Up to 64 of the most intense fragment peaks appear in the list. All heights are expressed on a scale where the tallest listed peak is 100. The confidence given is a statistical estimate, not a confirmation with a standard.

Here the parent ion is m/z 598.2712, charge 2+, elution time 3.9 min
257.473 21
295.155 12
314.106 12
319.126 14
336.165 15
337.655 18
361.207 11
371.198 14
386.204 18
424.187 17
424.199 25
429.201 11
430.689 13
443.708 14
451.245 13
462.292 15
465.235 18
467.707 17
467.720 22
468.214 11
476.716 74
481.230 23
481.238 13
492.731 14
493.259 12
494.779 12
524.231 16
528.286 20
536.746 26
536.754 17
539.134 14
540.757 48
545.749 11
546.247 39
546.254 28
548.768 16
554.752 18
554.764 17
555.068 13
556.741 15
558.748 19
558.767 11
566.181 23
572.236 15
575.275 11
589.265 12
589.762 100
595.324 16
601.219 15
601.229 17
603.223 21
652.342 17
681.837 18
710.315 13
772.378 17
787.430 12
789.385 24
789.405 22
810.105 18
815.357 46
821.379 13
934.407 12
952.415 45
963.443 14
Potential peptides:
1. DKHTLGHGDES, 0.99
Elemental formula: C48H74N16O20
Theoretical neutral mass: 1194.5265 Da
Error: +1.1 ppm
Cleavages seen: 8 of 10
From protein: Ferritin heavy chain (Fth1, P09528)
Position in protein: 172-182
Protein's organism: Mus musculus
Residues whose order the peaks leave open: T4-L5, G8-D9
Fragment assignments: b7-H2O^2 386.204, y9-H2O^2 467.707, y9^2 476.716, b9^2 481.230, b10-H2O^2 536.746, y10^2 540.757, b10^2 545.749, p-H2O^2 589.265, p-NH3^2 589.762, b5 595.324, y6 601.219, b6 652.342, b7-NH3 772.378, b7 789.405, y8 815.357, y9-H2O 934.407, y9 952.415

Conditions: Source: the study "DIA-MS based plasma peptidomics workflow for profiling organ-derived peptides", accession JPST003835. Organism(s): Mus musculus. Experimental condition: material: liver; extract: endogenous peptide extract. There was no protease digestion in this experiment. The instrument in this experiment was timsTOF HT.